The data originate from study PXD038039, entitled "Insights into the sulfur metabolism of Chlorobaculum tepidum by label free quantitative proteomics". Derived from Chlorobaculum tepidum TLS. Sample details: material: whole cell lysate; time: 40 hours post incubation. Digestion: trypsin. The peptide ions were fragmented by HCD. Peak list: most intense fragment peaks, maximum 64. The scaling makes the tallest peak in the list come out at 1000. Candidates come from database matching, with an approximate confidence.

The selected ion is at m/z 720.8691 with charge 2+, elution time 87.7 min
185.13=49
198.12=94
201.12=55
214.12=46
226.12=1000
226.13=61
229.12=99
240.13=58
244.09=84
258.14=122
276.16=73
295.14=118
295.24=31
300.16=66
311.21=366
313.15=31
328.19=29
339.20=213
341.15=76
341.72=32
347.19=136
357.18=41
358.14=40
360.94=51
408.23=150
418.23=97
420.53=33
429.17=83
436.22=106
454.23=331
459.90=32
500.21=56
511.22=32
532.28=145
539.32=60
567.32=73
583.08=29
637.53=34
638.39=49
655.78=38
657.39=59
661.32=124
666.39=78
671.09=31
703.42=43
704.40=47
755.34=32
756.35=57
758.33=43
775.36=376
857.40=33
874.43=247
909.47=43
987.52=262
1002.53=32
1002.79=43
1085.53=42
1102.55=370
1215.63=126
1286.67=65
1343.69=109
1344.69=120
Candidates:
- PGAIDLVNENAAEK: 99%
PTMs: none
Theoretical neutral mass: 1439.7256 Da
Mass error: -1.4 ppm
Share of listed intensity explained: 82%
Cleavages seen: 12 of 13
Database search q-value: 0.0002
From protein: Bacteriochlorophyllide d C-20 methyltransferase (bchU, Q8KGE0)
Position in protein: 202-215
Taxon: Chlorobaculum tepidum
Order not fixed by the main ion series: E13-K14
Annotated peaks: 185.13 -> int(AI), 198.12 -> a3, 201.12 -> int(ID-CO), 214.12 -> int(VN), 226.12 -> b3, 229.12 -> int(ID), 244.09 -> int(NE), 258.14 -> y2-H2O, 276.16 -> y2, 300.16 -> int(AID), 311.21 -> a4, 328.19 -> int(DLV), 339.20 -> b4, 347.19 -> y3, 357.18 -> int(GAID), 358.14 -> int(NEN), 418.23 -> y4, 429.17 -> int(NENA), 436.22 -> b5-H2O, 454.23 -> b5, 532.28 -> y5, 539.32 -> a6, 567.32 -> b6, 638.39 -> a7, 661.32 -> y6, 666.39 -> b7, 758.33 -> y7-NH3, 775.36 -> y7, 857.40 -> y8-NH3, 874.43 -> y8, 909.47 -> b9, 987.52 -> y9, 1085.53 -> y10-NH3, 1102.55 -> y10, 1215.63 -> y11, 1286.67 -> y12, 1343.69 -> y13, 1344.69 -> y13 isotope